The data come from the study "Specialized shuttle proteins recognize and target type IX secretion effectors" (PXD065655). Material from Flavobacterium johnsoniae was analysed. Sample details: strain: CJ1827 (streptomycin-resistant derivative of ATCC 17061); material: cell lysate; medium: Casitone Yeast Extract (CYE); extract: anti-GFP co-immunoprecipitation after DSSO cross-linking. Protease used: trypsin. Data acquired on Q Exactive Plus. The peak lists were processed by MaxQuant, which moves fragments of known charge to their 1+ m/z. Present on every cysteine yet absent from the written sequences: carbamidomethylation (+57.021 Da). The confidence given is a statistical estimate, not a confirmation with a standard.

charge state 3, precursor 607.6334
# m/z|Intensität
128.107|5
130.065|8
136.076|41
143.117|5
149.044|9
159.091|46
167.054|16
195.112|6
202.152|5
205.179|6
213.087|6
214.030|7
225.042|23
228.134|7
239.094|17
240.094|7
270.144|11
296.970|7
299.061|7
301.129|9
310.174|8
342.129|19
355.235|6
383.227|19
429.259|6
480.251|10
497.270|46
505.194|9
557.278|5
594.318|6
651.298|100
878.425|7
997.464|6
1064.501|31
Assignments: {"310.174": "y2+", "651.298": "y5+", "878.425": "y7+", "1064.501": "y8+", "270.144": "b3+", "383.227": "b4+", "497.270": "b5+", "594.318": "b6+", "195.112": "b2-H2O+", "128.107": "a1+", "355.235": "a4+", "213.087": "int. PD", "228.134": "int. LN", "301.129": "int. WN", "342.129": "int. PDE", "505.194": "int. PDEY", "136.076": "Imm-Y", "159.091": "Imm-W"}
Proposed sequence: (+42.01)-LGGLNPYWNIPDEYK
Confidence: 0.90
Could also be: none in contention
Modifications: acetylation on the N-terminus
Elemental formula: C86H121N19O25
Precursor error: +0.1 ppm
Intensity explained: 73%
Bond coverage: 8 of 14
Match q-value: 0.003
Species: Flavobacterium johnsoniae
Observed mass: 1819.878 Da